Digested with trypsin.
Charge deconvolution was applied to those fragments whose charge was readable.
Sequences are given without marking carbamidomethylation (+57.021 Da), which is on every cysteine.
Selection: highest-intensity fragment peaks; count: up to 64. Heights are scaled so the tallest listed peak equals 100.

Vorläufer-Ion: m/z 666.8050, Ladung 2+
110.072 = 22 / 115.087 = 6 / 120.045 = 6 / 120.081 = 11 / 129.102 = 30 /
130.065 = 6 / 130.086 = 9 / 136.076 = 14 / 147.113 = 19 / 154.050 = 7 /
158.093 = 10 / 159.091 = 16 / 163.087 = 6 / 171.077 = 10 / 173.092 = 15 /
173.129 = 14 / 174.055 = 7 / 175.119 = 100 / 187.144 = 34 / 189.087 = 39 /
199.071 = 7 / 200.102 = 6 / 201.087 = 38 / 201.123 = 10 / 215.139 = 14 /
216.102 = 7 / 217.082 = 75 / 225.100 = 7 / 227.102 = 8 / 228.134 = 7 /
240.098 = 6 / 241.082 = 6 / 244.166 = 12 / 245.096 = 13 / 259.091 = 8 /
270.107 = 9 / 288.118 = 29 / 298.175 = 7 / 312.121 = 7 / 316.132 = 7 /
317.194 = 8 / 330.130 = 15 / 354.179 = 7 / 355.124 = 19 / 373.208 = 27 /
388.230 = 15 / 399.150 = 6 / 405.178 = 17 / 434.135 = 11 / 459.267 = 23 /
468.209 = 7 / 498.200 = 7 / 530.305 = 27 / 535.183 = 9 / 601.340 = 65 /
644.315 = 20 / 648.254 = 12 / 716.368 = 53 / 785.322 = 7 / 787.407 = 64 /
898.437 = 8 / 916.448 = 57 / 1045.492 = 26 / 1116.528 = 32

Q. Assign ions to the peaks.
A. y1-NH3+ 158.09; internal EA-CO 173.09; y1+ 175.12; a2+ 189.09; b2-H2O+ 199.07; internal EA 201.09; b2+ 217.08; internal EE-H2O 241.08; internal EE 259.09; b3-H2O+ 270.11; b3+ 288.12; internal EAE-H2O 312.12; y3+ 317.19; internal EAE 330.13; y4+ 388.23; b4-H2O+ 399.15; y5+ 459.27; y6+ 530.31; y7+ 601.34; y8+ 716.37; y9+ 787.41; y10-H2O+ 898.44; y10+ 916.45; y11+ 1045.49; y12+ 1116.53

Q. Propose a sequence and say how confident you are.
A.
  SEAEEADAAAAAAR | 99%

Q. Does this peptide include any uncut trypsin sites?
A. None were missed.

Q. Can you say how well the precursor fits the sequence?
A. The m/z calculates to 666.8049, so the error is +0.1 ppm.

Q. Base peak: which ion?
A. m/z 175.119 is y1+: the last residue (R), charge 1+.

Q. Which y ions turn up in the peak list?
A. y1, y3, y4, y5, y6, y7, y8, y9, y10, y11 and y12.